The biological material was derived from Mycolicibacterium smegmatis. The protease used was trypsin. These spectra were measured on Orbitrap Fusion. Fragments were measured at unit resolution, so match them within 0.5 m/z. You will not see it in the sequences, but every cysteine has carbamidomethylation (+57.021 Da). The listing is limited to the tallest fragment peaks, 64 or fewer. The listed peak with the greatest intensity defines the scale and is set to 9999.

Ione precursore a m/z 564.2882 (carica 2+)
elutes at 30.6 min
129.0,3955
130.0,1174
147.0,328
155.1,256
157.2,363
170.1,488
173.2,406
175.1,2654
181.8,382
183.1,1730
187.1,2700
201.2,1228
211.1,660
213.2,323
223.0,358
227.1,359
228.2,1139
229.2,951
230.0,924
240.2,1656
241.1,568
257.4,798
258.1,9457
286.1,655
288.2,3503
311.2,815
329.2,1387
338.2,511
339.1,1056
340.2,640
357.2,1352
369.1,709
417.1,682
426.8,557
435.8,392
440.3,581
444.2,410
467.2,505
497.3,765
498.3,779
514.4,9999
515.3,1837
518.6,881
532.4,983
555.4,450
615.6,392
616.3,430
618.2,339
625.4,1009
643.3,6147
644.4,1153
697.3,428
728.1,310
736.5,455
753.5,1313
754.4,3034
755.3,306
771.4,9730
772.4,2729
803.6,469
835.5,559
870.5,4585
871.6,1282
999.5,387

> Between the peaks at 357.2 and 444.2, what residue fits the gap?
The observed gap, 87.0, agrees with the residue mass of serine (S), 87.0.

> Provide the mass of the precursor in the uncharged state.
Neutral mass: 1126.562 Da; formula: (m/z − 1.00728) × 2.

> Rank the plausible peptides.
RTVSTYSGEK (0.95)

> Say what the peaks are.
129.0 a1, 147.0 y1, 240.2 b2-H2O, 258.1 b2, 329.2 a3, 339.1 b3-H2O, 357.2 b3, 435.8 y8++, 444.2 b4, 555.4 prec-H2O++, 753.5 y7-H2O, 771.4 y7, 772.4 y7 13C, 835.5 b8-NH3, 870.5 y8, 871.6 y8 13C

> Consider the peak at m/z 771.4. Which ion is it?
The peak at m/z 771.4 is y7: the last 7 residues (STYSGEK), charge 1+.